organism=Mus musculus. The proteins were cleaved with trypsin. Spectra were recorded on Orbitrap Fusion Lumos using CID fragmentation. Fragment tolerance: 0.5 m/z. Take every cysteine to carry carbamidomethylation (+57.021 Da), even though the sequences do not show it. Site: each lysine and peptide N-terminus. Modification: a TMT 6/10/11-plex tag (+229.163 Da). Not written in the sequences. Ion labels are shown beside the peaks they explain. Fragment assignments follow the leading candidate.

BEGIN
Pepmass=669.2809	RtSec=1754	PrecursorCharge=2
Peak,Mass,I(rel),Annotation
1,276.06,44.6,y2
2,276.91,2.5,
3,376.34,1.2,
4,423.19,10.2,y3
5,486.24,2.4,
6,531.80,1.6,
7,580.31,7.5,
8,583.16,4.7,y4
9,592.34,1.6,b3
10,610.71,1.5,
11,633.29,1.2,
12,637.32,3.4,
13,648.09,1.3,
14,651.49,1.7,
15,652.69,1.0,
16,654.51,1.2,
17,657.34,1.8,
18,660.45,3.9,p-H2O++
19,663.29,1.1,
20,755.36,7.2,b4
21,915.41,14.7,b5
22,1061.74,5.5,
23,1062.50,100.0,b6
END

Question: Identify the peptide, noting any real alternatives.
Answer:
  CTTYCFPC (0.99)

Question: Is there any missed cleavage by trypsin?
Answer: Count: 0.